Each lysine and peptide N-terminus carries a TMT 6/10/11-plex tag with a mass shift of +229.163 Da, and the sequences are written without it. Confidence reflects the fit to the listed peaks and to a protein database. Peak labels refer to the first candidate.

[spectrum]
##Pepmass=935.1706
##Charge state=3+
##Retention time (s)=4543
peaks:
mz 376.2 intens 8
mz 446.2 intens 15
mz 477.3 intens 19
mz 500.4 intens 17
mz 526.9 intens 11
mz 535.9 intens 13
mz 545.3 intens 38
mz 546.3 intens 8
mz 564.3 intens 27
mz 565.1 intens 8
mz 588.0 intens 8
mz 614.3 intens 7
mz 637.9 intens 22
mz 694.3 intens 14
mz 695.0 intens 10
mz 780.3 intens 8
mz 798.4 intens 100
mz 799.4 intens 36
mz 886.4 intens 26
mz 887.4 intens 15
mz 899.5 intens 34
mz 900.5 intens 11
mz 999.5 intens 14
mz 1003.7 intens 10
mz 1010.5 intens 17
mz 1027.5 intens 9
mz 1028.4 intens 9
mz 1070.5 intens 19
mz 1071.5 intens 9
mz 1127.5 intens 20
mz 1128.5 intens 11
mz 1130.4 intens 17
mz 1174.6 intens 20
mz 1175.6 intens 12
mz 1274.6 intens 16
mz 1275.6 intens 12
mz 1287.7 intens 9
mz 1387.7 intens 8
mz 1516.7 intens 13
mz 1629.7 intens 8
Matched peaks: 376.2: y1 | 477.3: y2 | 614.3: y3 | 798.4: y5 | 899.5: y6 | 1027.5: y7 | 1174.6: y8 | 588.0: y8^2 | 1287.7: y9 | 1130.4: y18^2 | 446.2: b2 | 545.3: b3 | 886.4: b6 | 999.5: b7 | 500.4: b7^2 | 1070.5: b8 | 535.9: b8^2 | 1127.5: b9 | 564.3: b9^2 | 1274.6: b10 | 637.9: b10^2 | 1387.7: b11 | 694.3: b11^2 | 1516.7: b12 | 1629.7: b13 | 1003.7: b16^2 | 780.3: y5-H2O | 1010.5: y7-NH3 | 546.3: b3+i | 799.4: y5+i | 887.4: b6+i | 900.5: y6+i | 1071.5: b8+i | 1128.5: b9+i | 1175.6: y8+i | 1275.6: b10+i
Leading candidate: SEVPEDLAGFIELFQTPSHTK - near certain
Mods: only the fixed ones; Formula: C122[13C]8H201N27[15N]2O39; Error: +1.9 ppm; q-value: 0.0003; Protein: Proliferation marker protein Ki-67 (MKI67, P46013); Species: Homo sapiens; Observed mass: 2802.490 Da; Residues whose order the peaks leave open: S1-E2, P4-D6, P17-S18

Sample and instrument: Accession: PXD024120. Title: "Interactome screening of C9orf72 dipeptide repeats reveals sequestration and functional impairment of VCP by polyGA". Sample source (organism): Homo sapiens. Recorded for this sample: strain: HEK293T; material: cells; extract: streptavidin pull-down of biotinylated proteins; mixed conditions: BioID2 alone, BioID2-polyGP, -polyGA, -polyPA, -polyGR, -polyPR, pools. Proteolysis was carried out with trypsin. The measurements used Orbitrap Fusion Lumos as the mass spectrometer and CID for fragmentation. Fragment m/z values are accurate only to about 0.5.